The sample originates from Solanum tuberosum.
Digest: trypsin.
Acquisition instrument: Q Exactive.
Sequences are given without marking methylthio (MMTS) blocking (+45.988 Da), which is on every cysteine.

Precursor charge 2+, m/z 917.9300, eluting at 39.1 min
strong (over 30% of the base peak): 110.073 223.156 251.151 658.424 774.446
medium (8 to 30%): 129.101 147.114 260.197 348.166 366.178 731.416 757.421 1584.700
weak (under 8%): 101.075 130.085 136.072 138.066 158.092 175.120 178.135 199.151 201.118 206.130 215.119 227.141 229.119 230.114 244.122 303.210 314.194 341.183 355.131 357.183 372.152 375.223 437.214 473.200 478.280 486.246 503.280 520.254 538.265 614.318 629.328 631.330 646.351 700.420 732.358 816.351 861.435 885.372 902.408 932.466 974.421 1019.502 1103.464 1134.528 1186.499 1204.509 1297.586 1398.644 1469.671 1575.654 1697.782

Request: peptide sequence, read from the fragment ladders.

The precursor at m/z 917.9300 with charge 2+ has a neutral mass of 1833.845 Da.

For the y series, read from the C-terminus and start from water plus a proton (19.018):
y1 147.114: +128.096 = K
y2 260.197: +113.083 = L/I
y3 375.223: +115.026 = D
y4 503.280: +128.057 = Q
y? 861.435: +358.155 = a gap that this step does not resolve
y? 932.466: +71.031 = A
y? 1019.502: +87.036 = S
y? 1134.528: +115.026 = D
y? 1297.586: +163.058 = Y
y? 1398.644: +101.058 = T
y? 1469.671: +71.027 = A
y? 1584.700: +115.029 = D
y? 1697.782: +113.082 = L/I
Interval from the last y ion to the full peptide (MH+): 137.07 = H

b-ion ladder, read starting at the N-terminus, from a single proton (1.007):
b2 251.151: +250.144 = a gap that fits H + L/I (order open)
b3 366.178: +115.027 = D
b4 437.214: +71.036 = A
b5 538.265: +101.051 = T
b7 816.351: +278.086 = a gap that fits D + Y, or M + M(+15.99) (order open)
b9 974.421: +158.070 = a gap that fits A + S, or G + T (order open)
b10 1103.464: +129.043 = E
b11 1204.509: +101.045 = T
b? 1575.654: +371.145 = a gap that this step does not resolve
Taking water and the last b ion from MH+ leaves 241.19 = a gap that fits K + L/I (order open)

The complement of y 503.280 lies 128.07 from b 1204.509: Q

For the matched peptide, HLDATYDSAETQQDIK, the calculated mass is 1833.838 Da. These steps cannot tell L from I.

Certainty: secure, 99%
Peak identities:
mz,ion
147.114,y1
260.197,y2
375.223,y3
503.280,y4
861.435,y7
932.466,y8
1019.502,y9
1134.528,y10
1297.586,y11
1398.644,y12
1469.671,y13
1584.700,y14
1697.782,y15
251.151,b2
366.178,b3
437.214,b4
538.265,b5
816.351,b7
974.421,b9
1103.464,b10
1204.509,b11
1575.654,b14
129.101,y1-H2O
130.085,y1-NH3
614.318,y5-NH3
348.166,b3-H2O
520.254,b5-H2O
885.372,b8-H2O
1186.499,b11-H2O
223.156,a2
229.119,int(LD)
230.114,int(TQ)
372.152,int(QQD)
473.200,int(TQQD)
110.073,H immonium